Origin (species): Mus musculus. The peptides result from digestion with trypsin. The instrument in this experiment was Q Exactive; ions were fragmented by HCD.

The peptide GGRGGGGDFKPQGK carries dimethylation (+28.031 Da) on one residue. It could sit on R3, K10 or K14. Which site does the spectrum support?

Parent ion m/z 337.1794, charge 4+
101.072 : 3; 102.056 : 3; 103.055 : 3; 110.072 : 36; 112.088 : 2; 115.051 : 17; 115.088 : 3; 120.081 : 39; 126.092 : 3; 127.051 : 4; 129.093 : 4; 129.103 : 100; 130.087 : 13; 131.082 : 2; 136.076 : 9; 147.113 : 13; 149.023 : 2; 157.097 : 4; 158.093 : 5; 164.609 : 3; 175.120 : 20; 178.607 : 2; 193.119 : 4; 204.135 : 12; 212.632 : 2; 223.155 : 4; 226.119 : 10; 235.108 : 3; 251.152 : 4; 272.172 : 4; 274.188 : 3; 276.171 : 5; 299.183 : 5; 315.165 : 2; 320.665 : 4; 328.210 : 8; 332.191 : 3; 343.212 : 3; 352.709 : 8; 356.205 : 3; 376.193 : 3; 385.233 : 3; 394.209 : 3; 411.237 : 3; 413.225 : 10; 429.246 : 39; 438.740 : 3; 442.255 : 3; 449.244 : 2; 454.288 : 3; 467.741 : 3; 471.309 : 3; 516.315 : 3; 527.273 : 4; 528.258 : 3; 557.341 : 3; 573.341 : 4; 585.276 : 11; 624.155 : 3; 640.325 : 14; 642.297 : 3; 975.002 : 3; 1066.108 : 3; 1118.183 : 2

The assignment to R3 agrees with b3 at 299.183, y6++ at 352.709 and b5 at 413.225, while the assignment to K10 does not. Checked against y1 at 147.113, y2 at 204.135 and y4 at 429.246: R3 fits, no fit for K14. Position of the modification: R3. Written out: GGR(+28.03)GGGGDFKPQGK.

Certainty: high
Marked peaks: 101.072 [immonium Q] | 115.051 [b2] | 120.081 [immonium F] | 129.103 [y1-H2O] | 130.087 [y1-NH3] | 147.113 [y1] | 178.607 [b4++] | 204.135 [y2] | 299.183 [b3] | 315.165 [y3-NH3] | 328.210 [a4] | 332.191 [y3] | 352.709 [y6++] | 356.205 [b4] | 385.233 [a5] | 411.237 [y4-H2O] | 413.225 [b5] | 429.246 [y4] | 527.273 [b7] | 557.341 [y5] | 642.297 [b8]